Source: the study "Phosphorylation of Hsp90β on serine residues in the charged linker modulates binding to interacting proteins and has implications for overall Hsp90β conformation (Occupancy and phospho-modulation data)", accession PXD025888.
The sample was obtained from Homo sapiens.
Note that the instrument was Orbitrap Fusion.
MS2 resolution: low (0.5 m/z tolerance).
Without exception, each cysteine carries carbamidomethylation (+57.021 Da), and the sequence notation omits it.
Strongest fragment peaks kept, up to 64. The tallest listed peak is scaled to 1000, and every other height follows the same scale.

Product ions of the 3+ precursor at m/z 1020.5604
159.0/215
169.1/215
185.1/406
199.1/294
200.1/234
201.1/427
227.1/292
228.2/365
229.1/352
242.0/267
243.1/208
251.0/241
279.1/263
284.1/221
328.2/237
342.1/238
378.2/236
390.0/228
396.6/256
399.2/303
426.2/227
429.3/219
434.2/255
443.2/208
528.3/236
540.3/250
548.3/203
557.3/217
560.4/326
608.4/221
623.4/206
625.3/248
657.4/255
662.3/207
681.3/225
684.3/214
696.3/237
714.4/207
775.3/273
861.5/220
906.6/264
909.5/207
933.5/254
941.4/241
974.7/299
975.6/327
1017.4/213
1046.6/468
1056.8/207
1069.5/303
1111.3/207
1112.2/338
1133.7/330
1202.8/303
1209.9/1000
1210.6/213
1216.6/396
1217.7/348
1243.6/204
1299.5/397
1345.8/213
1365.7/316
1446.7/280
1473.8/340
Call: VSLNNNPVSWVQTFGAEGLASLLDILK(+8)R(+10)
Match probability: 99%
Modified residues: a heavy SILAC label on K27 and a heavy SILAC label on R28
Molecular formula: C125[13C]12H221N31[15N]6O41
Mass error: +0.8 ppm
From protein: Protein diaphanous homolog 1 (DIAPH1, O60610)
Taxon: Homo sapiens
Measured neutral mass: 3058.659 Da
Explained peaks: 185.1 [y1]; 434.2 [y3]; 662.3 [y5]; 975.6 [y8]; 1046.6 [y9]; 1216.6 [y11]; 1345.8 [y12]; 1473.8 [y14]; 861.5 [y16²⁺]; 1209.9 [y22²⁺]; 528.3 [b5]; 169.1 [b2-H2O]; 625.3 [b6-NH3]; 159.0 [imm. W]; 1217.7 [y11 M+1]